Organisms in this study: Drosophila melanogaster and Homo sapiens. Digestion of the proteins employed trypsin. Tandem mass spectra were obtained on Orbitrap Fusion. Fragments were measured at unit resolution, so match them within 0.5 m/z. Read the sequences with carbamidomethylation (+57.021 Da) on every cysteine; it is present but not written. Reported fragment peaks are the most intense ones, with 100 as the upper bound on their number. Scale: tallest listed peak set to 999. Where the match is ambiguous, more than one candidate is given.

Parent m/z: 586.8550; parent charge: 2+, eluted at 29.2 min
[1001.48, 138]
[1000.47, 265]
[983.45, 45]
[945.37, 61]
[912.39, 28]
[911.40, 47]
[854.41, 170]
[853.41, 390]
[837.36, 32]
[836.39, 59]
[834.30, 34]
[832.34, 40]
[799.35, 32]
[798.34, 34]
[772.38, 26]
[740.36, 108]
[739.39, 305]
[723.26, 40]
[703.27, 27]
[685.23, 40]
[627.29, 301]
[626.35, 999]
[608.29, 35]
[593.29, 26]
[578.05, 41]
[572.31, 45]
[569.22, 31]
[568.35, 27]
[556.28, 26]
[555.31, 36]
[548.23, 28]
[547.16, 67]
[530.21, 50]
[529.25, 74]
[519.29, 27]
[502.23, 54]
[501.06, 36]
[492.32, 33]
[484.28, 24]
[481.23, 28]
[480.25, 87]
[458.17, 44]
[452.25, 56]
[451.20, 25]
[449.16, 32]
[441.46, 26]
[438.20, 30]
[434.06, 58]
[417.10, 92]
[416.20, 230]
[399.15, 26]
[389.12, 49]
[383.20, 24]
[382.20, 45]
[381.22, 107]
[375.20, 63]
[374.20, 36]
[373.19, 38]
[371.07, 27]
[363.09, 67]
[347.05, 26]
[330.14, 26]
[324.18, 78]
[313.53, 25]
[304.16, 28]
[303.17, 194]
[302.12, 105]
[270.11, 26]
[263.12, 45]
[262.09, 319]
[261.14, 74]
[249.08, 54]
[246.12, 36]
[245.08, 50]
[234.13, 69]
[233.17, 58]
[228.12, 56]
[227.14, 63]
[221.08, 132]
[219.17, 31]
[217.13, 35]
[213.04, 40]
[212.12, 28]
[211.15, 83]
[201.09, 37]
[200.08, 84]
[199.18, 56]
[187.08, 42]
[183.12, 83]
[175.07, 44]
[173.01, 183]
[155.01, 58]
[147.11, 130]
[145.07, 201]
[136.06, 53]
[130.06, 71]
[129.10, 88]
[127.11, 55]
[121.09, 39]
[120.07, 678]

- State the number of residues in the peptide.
  A total of 11 residues.

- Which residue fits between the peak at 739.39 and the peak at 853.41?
  Gap 114.02: asparagine (N), residue mass 114.04.

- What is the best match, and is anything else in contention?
  ATFNLPIIGVK
Estimated probability: 0.99

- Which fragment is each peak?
  120.07 = imm. F, 129.10 = y1-H2O, 145.07 = a2, 147.11 = y1, 155.01 = b2-H2O, 173.01 = b2, 246.12 = y2, 302.12 = b3-H2O, 303.17 = y3, 399.15 = y4-NH3, 416.20 = y4, 434.06 = b4, 547.16 = b5, 548.23 = b5 isotope, 626.35 = y6, 627.29 = y6 isotope, 739.39 = y7, 853.41 = y8, 854.41 = y8 isotope, 1000.47 = y9, 1001.48 = y9 isotope

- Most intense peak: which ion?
  The ion y6 gives the peak at m/z 626.35; it corresponds to the last 6 residues (PIIGVK), charge 1+.

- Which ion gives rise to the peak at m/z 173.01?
  The peak at m/z 173.01 is the ion b2, which here means the first 2 residues (AT), charge 1+.